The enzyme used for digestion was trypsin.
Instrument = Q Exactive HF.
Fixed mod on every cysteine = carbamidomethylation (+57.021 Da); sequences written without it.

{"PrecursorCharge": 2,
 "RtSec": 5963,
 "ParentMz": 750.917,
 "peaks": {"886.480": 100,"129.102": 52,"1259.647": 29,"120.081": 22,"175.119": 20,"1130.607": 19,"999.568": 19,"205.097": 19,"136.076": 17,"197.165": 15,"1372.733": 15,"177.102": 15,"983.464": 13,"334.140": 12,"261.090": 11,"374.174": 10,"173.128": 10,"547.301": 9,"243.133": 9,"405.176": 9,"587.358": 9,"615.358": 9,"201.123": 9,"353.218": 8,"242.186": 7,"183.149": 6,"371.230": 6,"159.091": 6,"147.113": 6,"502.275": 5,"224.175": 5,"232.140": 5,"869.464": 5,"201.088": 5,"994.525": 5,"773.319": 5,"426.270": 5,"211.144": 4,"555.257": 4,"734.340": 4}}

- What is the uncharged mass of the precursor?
  Taking the proton mass 1.00728 off the m/z and then multiplying by 2 gives 1499.819 Da.

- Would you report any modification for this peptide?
  No, there is none to report.

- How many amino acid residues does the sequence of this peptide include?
  12 residues.

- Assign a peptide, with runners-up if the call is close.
  KLEMLPIECIVR
ID confidence: 0.99

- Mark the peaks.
  y7+ (886.480); y10+ (1259.647); y1+ (175.119); y9+ (1130.607); y8+ (999.568); y11+ (1372.733); internal EM (261.090); internal LEM (374.174); y4+ (547.301); internal LE (243.133); a5+ (587.358); b5+ (615.358); b3-H2O+ (353.218); b2+ (242.186); internal LP-CO (183.149); b3+ (371.230); b4+ (502.275); b2-H2O+ (224.175); y7-NH3+ (869.464); internal LP (211.144)

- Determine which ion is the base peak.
  At m/z 886.480 the ion is y7+, which denotes the last 7 residues (PIECIVR), charge 1+.

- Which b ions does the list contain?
  b2, b3, b4 and b5.

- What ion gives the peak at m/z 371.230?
  mz=371.230; ion=b3+; description=the first 3 residues (KLE), charge 1+